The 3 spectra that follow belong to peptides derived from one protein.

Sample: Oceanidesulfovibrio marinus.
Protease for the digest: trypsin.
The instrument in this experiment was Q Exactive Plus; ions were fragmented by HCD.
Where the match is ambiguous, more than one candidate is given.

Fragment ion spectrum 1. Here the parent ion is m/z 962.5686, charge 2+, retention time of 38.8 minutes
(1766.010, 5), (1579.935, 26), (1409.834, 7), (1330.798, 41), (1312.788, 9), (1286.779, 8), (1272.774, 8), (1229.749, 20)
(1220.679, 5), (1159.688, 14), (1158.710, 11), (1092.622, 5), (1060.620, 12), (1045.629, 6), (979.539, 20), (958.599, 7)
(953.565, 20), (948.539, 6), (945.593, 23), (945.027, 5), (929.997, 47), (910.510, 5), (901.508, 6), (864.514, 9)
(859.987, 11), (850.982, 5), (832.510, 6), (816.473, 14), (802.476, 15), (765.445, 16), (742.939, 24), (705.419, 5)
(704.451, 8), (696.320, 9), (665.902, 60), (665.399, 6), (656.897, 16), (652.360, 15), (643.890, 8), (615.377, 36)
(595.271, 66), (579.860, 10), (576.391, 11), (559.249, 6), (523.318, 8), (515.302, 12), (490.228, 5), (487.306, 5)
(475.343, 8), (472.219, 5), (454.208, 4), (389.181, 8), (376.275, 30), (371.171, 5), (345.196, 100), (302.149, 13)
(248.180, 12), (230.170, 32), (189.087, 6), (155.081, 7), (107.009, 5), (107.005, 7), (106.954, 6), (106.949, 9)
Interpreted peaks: 376.275 is y1 +K(+229.16); 475.343 is y2 +V; 576.391 is y3 +T; 704.451 is y4 +Q; 832.510 is y5 +Q; 945.593 is y6 +L; 1060.620 is y7 +D; 1159.688 is y8 +V; 1272.774 is y9 +I; 1409.834 is y10 +H; 705.419 is y10^2+; 1579.935 is y12 +GI; 345.196 is b1 +(+229.16)-N(+0.98); 515.302 is b3 +GI; 652.360 is b4 +H; 765.445 is b5 +I; 864.514 is b6 +V; 979.539 is b7 +D; 1092.622 is b8 +L; 1220.679 is b9 +Q; 487.306 is a3; 953.565 is precursor-H2O^2+; 230.170 is cleaved tag
Likeliest peptide: (+229.16)-N(+0.98)GIHIVDLQQTVK(+229.16)
ID confidence: very high, 99%
Lower-ranked matches: -

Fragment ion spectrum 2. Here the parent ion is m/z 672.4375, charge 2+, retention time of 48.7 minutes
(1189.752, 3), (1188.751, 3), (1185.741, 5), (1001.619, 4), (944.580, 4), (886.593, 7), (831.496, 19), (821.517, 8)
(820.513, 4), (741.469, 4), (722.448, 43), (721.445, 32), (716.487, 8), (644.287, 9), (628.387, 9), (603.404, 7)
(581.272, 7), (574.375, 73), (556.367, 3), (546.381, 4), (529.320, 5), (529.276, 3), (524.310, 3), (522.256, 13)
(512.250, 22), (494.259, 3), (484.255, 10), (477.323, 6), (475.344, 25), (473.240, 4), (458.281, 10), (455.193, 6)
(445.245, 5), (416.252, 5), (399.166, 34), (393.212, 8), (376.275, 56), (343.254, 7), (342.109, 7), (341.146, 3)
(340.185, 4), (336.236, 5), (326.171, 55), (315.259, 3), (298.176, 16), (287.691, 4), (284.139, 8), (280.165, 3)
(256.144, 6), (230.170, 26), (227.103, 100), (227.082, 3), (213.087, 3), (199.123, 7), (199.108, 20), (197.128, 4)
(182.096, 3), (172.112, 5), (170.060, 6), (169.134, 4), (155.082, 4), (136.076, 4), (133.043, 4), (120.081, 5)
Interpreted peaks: 376.275 is y1 +K(+229.16); 546.381 is y3 +GI; 603.404 is y4 +G; 716.487 is y5 +L; 886.593 is y7 +AV; 1001.619 is y8 +N(+0.98); 343.254 is b1 +(+229.16)-L; 458.281 is b2 +N(+0.98); 529.320 is b3 +A; 628.387 is b4 +V; 741.469 is b5 +L; 315.259 is a1; 230.170 is cleaved tag
Likeliest peptide: (+229.16)-LN(+0.98)AVLGGIK(+229.16)
ID confidence: very high, 99%
Lower-ranked matches: -

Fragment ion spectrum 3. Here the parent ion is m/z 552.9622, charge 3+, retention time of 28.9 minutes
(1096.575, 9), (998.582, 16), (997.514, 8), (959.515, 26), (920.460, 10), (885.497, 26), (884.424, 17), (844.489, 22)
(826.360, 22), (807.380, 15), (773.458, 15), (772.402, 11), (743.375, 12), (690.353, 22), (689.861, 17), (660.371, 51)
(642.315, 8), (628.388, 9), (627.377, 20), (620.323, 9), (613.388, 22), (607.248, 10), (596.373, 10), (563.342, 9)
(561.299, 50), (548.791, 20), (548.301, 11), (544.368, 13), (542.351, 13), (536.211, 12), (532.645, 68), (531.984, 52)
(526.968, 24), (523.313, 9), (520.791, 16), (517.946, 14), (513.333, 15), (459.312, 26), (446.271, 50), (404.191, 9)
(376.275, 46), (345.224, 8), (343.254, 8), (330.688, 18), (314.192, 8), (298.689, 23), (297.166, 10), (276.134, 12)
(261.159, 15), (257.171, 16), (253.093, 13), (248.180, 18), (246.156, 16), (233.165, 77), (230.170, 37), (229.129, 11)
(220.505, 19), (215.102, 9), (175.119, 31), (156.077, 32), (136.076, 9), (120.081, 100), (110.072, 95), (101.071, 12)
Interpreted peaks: 175.119 is y1 +R; 246.156 is y2 +A; 345.224 is y3 +V; 446.271 is y4 +T; 660.371 is y6 +VD; 330.688 is y6^2+; 773.458 is y7 +I; 844.489 is y8 +A; 959.515 is y9 +D; 772.402 is y14^2+; 261.159 is b2 +LF; 561.299 is b5 +QTA; 884.424 is b8 +HDA; 997.514 is b9 +I; 1096.575 is b10 +V; 548.791 is b10^2+; 229.129 is y2-NH3; 689.861 is y13-H2O^2+; 690.353 is y13-NH3^2+; 233.165 is a2; 215.102 is internal-VD; 253.093 is internal-HD; 276.134 is internal-FQ; 101.071 is imm. Q; 110.072 is imm. H; 120.081 is imm. F
Likeliest peptide: LFQTAHDAIVDTVAR
ID confidence: very high, 99%
Lower-ranked matches: -

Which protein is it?
Small ribosomal subunit protein uS2 (rpsB, A0A6P1ZKW0).

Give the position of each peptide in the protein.
NGIHIVDLQQTVK (36-48), LFQTAHDAIVDTVAR (49-63), LNAVLGGIK (144-152).

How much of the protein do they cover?
12%, that is 37 of 313 residues.